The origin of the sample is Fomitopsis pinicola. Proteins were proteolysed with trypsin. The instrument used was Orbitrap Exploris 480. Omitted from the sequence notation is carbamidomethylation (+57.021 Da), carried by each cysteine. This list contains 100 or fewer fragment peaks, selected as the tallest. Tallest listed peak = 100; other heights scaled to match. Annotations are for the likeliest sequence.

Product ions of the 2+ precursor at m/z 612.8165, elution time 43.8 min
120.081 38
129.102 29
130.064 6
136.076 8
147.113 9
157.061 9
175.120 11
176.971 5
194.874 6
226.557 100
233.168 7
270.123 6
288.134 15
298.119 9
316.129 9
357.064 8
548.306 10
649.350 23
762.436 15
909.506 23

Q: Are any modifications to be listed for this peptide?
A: Modifications to report: none.

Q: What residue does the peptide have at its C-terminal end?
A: K (lysine).

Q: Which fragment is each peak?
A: y1 +K (147.113); y5 (548.306); y6 +T (649.350); y7 +L (762.436); y8 +F (909.506); b2 +EW (316.129); y1-H2O (129.102); b2-H2O (298.119); a2 (288.134); immonium F (120.081)

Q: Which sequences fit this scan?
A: EWFLTSAKDK
Confidence in the match: 99%
Competing matches: none in contention